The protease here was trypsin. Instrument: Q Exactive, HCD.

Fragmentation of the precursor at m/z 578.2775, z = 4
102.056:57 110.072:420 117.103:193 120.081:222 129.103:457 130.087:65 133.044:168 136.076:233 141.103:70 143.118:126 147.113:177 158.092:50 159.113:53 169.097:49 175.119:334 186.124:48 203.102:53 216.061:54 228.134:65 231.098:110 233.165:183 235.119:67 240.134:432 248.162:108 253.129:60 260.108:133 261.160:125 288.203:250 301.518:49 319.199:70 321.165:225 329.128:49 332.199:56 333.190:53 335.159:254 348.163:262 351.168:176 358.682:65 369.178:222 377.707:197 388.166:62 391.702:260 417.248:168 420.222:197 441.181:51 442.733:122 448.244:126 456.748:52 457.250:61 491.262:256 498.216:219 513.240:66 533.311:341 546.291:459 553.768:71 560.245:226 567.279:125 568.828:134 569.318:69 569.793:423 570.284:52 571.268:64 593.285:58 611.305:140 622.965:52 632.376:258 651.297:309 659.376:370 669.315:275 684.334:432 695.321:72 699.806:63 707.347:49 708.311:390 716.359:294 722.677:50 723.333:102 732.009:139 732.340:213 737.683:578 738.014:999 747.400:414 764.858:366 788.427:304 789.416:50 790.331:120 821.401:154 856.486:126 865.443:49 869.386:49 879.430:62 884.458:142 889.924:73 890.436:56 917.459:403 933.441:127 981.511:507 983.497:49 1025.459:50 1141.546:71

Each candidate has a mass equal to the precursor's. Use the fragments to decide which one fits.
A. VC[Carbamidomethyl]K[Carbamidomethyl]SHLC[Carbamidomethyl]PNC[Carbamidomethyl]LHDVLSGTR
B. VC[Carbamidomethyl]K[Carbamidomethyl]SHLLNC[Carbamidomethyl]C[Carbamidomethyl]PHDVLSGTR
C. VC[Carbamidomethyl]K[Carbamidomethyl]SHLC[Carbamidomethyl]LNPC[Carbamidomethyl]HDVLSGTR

B, which is VC[Carbamidomethyl]K[Carbamidomethyl]SHLLNC[Carbamidomethyl]C[Carbamidomethyl]PHDVLSGTR. Matched fragment ions of the b and y series: 19 for A, 26 for B and 21 for C.

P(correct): 0.85
Peak identities:
mz,ion
110.072,immonium H
133.044,immonium C(cam)
158.092,y1-NH3
175.119,y1
260.108,b2
333.190,y3
335.159,b5(2+)
388.166,internal LNC[Carbamidomethyl]
391.702,b6(2+)
420.222,y4
442.733,y8(2+)
448.244,b7(2+)
491.262,y9(2+)
533.311,y5
560.245,b13(3+)
571.268,y10(2+)
632.376,y6
651.297,y11(2+)
669.315,b5
684.334,y17(3+)
699.806,y12-NH3(2+)
708.311,y12(2+)
737.683,y18(3+)
738.014,y18(3+) isotope
747.400,y7
764.858,y13(2+)
821.401,y14(2+)
884.458,y8
889.924,y15(2+)
933.441,y16(2+)
981.511,y9
1141.546,y10